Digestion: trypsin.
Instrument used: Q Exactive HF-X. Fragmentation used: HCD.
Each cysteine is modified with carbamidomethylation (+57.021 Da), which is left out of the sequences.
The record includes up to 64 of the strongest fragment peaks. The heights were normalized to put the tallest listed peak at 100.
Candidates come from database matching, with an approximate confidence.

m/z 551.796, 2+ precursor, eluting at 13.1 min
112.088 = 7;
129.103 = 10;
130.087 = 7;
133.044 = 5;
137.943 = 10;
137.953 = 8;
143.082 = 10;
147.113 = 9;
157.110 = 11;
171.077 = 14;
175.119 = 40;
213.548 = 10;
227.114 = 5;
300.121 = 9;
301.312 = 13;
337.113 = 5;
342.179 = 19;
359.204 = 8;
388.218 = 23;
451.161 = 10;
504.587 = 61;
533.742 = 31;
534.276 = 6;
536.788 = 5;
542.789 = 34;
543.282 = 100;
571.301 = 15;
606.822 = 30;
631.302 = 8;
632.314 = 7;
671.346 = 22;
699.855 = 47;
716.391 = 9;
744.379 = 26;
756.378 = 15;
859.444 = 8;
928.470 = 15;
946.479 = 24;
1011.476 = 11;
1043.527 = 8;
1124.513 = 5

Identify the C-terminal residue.
Arginine, R.

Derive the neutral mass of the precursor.
Result 1101.577 Da; calc: (m/z − 1.00728) × 2.

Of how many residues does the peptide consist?
9 residues.

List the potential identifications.
RSVQCLPSR
Conf.: confident, 99%

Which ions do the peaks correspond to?
immonium R-NH3 112.088, immonium C(cam) 133.044, y1-H2O 157.110, y1 175.119, b2-NH3 227.114, y3-NH3 342.179, y3 359.204, p-H2O 2+ 542.789, p-NH3 2+ 543.282, b5 631.302, y5 632.314, a6 716.391, b6 744.379, y7 859.444, b8 928.470, y8 946.479

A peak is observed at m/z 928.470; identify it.
m/z 928.470: b8, the first 8 residues (RSVQCLPS), charge 1+.